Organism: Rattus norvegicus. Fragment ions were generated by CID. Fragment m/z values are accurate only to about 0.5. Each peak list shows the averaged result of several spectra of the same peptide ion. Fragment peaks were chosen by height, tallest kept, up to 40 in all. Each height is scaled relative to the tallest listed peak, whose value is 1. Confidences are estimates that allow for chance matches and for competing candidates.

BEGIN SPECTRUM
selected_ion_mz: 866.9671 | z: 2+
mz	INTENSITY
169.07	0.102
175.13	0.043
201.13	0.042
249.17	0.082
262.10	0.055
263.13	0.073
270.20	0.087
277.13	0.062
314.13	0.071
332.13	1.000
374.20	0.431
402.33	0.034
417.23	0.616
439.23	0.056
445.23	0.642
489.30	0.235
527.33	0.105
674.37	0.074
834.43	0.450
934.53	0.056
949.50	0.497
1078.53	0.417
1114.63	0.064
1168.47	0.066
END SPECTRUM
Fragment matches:
169.07 → b2
175.13 → y1
314.13 → b3-H2O
332.13 → b3
417.23 → a4
445.23 → b4
489.30 → y5
834.43 → y8
949.50 → y9
1078.53 → y10
Top candidate: APYLPLEDVFVGVSAR
Chance of being right: 0.99
Modified residues: none | Intensity explained: 76% | Bonds covered: 8 of 15 | Protein: Beta-1,3-galactosyltransferase 4 (B3galt4, O88178) | Position in protein: 277-292 | Taxon: Rattus norvegicus